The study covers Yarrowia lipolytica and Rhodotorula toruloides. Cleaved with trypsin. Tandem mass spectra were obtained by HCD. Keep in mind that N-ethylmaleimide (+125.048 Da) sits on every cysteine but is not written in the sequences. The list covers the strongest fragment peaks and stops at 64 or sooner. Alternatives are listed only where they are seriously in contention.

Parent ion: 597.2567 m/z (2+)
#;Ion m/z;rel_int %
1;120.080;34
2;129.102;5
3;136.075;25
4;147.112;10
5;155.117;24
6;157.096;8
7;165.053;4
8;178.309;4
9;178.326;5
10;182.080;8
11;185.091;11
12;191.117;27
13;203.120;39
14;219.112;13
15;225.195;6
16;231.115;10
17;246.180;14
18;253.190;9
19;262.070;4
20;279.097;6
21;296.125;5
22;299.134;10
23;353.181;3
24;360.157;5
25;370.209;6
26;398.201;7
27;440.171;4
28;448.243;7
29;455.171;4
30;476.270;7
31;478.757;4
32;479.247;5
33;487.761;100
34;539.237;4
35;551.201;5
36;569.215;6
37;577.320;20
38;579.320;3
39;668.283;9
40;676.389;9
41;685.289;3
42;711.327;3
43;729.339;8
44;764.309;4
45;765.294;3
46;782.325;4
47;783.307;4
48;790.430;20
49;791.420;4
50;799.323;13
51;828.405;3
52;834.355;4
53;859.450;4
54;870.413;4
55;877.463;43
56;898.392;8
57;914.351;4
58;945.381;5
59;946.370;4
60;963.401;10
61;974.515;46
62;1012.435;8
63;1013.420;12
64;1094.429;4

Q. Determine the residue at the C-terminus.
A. Tyrosine (Y)

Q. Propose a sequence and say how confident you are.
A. VMEMGHNVNY - confident, 99%

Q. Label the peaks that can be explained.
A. 203.120 a(2), 136.075 imm Y, 799.323 b(7), 231.115 b(2), 963.401 y(8), 182.080 y(1), 898.392 b(8), 1012.435 b(9), 279.097 y(2)-NH3, 360.157 b(3), 296.125 y(2), 945.381 y(8)-H2O, 440.171 int(MGHN), 455.171 int(EMGH), 834.355 y(7), 946.370 y(8)-NH3, 1094.429 y(9), 685.289 b(6)

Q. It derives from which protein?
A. RHTO0S01e12134g1_1 (RHTO0S_01e12134g, A0A061AES2, Rhodotorula toruloides), residues 482 to 491; the same sequence is also encoded elsewhere (other genes: 2).

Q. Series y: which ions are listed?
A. y1, y2, y7, y8 and y9.

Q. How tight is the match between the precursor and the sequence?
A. Against the calculated m/z of 597.2575, the error is -1.4 ppm.

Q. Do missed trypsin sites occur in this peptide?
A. None.